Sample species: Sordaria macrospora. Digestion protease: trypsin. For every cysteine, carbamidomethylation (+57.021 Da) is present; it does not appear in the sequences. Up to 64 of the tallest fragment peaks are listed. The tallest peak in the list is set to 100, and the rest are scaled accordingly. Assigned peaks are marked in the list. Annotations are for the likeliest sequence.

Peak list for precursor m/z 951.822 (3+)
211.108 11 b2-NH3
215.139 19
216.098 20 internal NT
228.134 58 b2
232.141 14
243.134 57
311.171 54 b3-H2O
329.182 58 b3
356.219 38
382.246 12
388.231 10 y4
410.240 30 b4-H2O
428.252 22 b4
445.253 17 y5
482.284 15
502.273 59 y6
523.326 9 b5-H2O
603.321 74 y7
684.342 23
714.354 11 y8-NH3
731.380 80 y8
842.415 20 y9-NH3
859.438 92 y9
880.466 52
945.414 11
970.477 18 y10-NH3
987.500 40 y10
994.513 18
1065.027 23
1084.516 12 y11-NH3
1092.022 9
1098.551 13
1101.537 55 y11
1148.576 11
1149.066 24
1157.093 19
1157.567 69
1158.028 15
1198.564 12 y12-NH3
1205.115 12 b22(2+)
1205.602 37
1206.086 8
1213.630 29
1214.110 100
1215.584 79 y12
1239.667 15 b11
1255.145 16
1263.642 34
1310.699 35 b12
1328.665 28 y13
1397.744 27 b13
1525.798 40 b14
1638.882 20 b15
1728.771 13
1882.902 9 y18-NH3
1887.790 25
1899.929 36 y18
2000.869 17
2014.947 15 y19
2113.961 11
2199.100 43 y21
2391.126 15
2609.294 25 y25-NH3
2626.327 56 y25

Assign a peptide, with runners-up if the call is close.
LNTVLNALDREASQLNNQQQTGGGGVR
Reliability: almost certain, 99%
Close rivals: none close